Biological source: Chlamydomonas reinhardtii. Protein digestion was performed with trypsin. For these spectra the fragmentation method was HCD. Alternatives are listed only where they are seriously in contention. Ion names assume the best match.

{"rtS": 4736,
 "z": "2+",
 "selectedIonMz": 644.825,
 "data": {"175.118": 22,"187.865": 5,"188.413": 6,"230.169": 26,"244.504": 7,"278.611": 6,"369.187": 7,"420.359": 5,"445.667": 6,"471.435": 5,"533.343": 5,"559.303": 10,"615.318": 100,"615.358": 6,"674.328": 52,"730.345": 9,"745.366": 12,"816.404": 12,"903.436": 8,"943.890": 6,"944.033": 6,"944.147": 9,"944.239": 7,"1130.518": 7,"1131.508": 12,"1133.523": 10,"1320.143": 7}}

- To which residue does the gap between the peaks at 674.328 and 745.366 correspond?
  Spacing 71.038 -> alanine (A), residue mass 71.037.

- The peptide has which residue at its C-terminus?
  That is arginine (R).

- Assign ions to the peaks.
  175.12: y1+, 615.32: y6+, 730.35: y7+, 559.30: b5+, 674.33: b6+, 745.37: b7+, 816.40: b8+, 903.44: b9+, 369.19: y3-NH3+, 230.17: intact tag

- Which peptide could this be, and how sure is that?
  (tmt)-SGGGAN(deam)AASPNR (firm)

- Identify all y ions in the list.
  y1, y6 and y7.

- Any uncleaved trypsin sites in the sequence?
  The peptide contains none.

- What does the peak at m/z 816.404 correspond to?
  At m/z 816.404 the ion is b8+, which denotes the first 8 residues (SGGGANAA), charge 1+.

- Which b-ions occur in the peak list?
  b5, b6, b7, b8 and b9.